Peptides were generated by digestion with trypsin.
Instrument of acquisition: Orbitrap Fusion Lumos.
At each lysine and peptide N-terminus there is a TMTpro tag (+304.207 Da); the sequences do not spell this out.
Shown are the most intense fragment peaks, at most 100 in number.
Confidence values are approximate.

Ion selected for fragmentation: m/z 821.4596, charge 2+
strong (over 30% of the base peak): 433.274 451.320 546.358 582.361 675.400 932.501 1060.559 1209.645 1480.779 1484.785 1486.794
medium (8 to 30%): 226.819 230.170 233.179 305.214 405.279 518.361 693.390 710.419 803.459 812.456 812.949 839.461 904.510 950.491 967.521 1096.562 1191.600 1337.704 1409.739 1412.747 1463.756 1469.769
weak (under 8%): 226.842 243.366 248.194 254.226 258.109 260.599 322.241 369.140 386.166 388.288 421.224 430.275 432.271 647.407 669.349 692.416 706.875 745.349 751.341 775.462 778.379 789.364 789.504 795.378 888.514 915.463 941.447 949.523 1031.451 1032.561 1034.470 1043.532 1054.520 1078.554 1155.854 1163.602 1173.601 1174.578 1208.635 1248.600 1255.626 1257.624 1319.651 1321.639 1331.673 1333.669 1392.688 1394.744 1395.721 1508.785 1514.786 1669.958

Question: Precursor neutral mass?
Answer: 1640.905 Da, the result of (m/z minus 1.00728) times 2.

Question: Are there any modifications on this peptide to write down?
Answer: None to report.

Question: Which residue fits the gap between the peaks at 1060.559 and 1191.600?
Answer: The gap amounts to 131.041; the matching residue is methionine (M) at residue mass 131.040.

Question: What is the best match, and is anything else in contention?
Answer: QLEQEQMK
Assignment confidence: 99%

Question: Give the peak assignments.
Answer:
ion	m/z
int. EQ	258.109
intact tag	305.214
int. QEQ	386.166
a1	405.279
b1	433.274
y1	451.320
a2	518.361
b2	546.358
y2	582.361
a3	647.407
b3	675.400
y3-17	693.390
y3	710.419
a4	775.462
b4	803.459
precursor-18(2+)	812.456
precursor-17(2+)	812.949
y4	839.461
a5	904.510
b5	932.501
y5-17	950.491
y5	967.521
a6	1032.561
b6-17	1043.532
b6	1060.559
y6-18	1078.554
y6	1096.562
a7	1163.602
b7-17	1174.578
b7	1191.600
y7	1209.645